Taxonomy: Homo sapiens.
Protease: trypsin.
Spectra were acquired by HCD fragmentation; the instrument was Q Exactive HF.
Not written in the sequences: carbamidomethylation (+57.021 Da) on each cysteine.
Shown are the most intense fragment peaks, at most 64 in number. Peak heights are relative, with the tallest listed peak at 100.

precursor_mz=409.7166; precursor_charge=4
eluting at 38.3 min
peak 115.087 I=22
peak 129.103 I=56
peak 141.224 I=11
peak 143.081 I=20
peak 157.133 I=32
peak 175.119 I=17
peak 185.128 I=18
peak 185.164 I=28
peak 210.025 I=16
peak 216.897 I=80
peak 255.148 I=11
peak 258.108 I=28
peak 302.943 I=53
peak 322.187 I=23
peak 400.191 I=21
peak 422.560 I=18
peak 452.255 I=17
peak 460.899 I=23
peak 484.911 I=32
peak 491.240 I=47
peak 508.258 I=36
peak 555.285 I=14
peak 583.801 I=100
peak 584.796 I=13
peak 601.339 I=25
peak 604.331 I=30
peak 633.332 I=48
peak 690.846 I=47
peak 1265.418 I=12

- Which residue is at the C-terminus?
  Arginine, i.e. R.

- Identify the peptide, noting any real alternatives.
  LAADVGKSGTEREFR - 0.99

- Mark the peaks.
  115.087 is int. AA-CO | 143.081 is int. AA | 157.133 is a2 | 175.119 is y1 | 185.128 is b2 | 258.108 is int. AAD | 322.187 is y2 | 422.560 is y11 3+ | 460.899 is y12 3+ | 491.240 is y8 2+ | 508.258 is y14 3+ | 555.285 is y9 2+ | 583.801 is y10 2+ | 584.796 is b12-NH3 2+ | 633.332 is y11 2+ | 690.846 is y12 2+

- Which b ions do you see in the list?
  b2.

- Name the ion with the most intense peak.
  m/z: 583.801 | Ion: y10 2+ | Description: the last 10 residues (GKSGTEREFR), charge 2+